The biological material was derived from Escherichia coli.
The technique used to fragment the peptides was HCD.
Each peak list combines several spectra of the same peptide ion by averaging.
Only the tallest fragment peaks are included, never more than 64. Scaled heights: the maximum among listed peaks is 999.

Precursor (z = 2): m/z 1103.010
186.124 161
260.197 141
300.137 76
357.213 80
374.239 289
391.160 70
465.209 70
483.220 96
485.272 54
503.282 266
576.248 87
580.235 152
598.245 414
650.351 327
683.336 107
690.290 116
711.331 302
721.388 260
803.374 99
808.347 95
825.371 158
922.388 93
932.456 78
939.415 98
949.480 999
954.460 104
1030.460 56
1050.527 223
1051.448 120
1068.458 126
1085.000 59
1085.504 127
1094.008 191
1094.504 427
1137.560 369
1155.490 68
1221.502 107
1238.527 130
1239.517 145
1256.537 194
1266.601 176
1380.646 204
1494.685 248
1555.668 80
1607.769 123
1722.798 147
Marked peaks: [(186.124, "internal GK"), (260.197, "y2"), (300.137, "internal PMA"), (357.213, "y3-NH3"), (374.239, "y3"), (391.160, "internal FEN"), (465.209, "b5-H2O"), (483.220, "b5"), (485.272, "y4-H2O"), (503.282, "y4"), (576.248, "internal PMAFE"), (580.235, "b6-H2O"), (598.245, "b6"), (650.351, "y5"), (683.336, "a7"), (690.290, "internal PMAFEN"), (711.331, "b7"), (721.388, "y6"), (808.347, "b8-NH3"), (825.371, "b8"), (922.388, "b9-NH3"), (932.456, "y8-NH3"), (939.415, "b9"), (949.480, "y8"), (954.460, "y17++"), (1050.527, "y9"), (1068.458, "b10"), (1094.008, "precursor-H2O++"), (1094.504, "precursor-NH3++"), (1137.560, "y10"), (1155.490, "b11"), (1238.527, "b12-H2O"), (1239.517, "b12-NH3"), (1256.537, "b12"), (1266.601, "y11"), (1380.646, "y12"), (1494.685, "y13"), (1555.668, "b15"), (1607.769, "y14"), (1722.798, "y15")]
Peptide matches:
  Q(pyro)GEGKDLNNESTPMAFENIK (confidence 0.99)
Modifications: cyclisation to pyroglutamate on Q1
Calculated mass: 2204.0056 Da
Cleavages seen: 14 of 19
Protein's organism: Escherichia coli
Residues the ladder does not order: Q1-E3, G4-K5, P13-M14, I19-K20